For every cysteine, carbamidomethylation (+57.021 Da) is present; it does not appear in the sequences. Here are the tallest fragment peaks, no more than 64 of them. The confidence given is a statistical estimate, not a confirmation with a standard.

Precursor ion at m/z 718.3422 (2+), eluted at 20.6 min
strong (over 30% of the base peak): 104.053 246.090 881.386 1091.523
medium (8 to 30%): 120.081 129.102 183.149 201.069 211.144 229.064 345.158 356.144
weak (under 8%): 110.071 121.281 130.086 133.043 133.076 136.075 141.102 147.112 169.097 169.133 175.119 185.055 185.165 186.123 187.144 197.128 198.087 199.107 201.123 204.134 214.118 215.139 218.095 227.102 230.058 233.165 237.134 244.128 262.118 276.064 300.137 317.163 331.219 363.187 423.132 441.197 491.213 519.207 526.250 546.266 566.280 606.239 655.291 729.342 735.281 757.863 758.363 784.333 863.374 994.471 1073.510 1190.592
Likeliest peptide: MNVPLPEEYSEK 99%
Modified residues: none | Precursor mass error: -0.2 ppm | Species: Acetivibrio thermocellus | Precursor neutral mass: 1434.670 Da | Stretches of unproven order: M1-N2, S10-E11
Fragment ions:
- M immonium, 104.05
- y_1-H2O, 129.10
- y_1-NH3, 130.09
- Y immonium, 136.08
- y_1, 147.11
- internal VP-CO, 169.13
- internal PL-CO, 183.15
- internal NV-CO, 186.12
- internal VP, 197.13
- internal PE-CO, 199.11
- internal PL, 211.14
- internal NV, 214.12
- a_2, 218.10
- internal PE, 227.10
- b_2-NH3, 229.06
- b_2, 246.09
- a_3, 317.16
- b_3, 345.16
- internal PEE, 356.14
- y_3, 363.19
- y_7²⁺, 441.20
- internal PEEY, 519.21
- y_4, 526.25
- y_9²⁺, 546.27
- internal PLPEE, 566.28
- internal PEEYS, 606.24
- y_5, 655.29
- internal PLPEEY, 729.34
- internal PEEYSE, 735.28
- y_6, 784.33
- y_7-H2O, 863.37
- y_7, 881.39
- y_8, 994.47
- y_9, 1091.52
- y_10, 1190.59

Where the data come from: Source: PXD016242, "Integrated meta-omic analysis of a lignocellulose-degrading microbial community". Sample conditions: organism: SEM1b microbial consortium (Ruminiclostridium thermocellum, Coprothermobacter proteolyticus, Methanothermobacter thermautotrophicus and others); material: cells from culture; medium: spruce cellulose medium; time: 18 h. Cleavage enzyme: trypsin. These are HCD spectra acquired on Q Exactive.